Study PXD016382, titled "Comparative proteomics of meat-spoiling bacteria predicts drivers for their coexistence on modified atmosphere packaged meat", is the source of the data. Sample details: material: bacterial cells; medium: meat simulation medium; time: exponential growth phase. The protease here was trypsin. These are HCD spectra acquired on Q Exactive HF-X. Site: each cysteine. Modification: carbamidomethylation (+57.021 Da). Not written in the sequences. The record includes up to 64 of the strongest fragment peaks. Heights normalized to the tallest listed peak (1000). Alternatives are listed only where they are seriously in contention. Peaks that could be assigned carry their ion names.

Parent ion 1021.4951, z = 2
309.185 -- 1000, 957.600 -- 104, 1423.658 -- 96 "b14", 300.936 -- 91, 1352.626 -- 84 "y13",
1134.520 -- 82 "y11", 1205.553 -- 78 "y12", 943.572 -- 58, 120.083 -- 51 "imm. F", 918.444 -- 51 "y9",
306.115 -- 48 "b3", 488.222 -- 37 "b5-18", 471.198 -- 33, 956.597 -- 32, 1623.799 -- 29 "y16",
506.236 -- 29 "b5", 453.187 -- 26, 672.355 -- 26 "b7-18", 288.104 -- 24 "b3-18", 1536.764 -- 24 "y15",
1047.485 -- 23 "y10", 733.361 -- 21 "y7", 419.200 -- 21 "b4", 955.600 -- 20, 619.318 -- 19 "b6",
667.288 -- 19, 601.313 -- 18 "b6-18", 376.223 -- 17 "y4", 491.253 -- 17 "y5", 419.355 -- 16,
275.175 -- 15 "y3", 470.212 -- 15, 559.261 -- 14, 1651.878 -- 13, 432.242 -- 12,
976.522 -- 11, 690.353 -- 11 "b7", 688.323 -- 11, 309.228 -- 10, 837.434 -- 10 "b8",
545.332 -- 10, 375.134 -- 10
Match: GTM[Oxidation]LSIAFASEGQNQDTGAK
Estimated probability: 0.99
Could also be: none close
Modified residues: oxidation on M3 | Molecular formula: C84H136N24O33S | Theoretical neutral mass: 2040.9422 Da | Precursor error: +16.4 ppm | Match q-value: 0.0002 | Protein's organism: Carnobacterium maltaromaticum | Neutral mass: 2040.976 Da | Residues whose order the peaks leave open: G1-M3, G12-Q13, G18-K20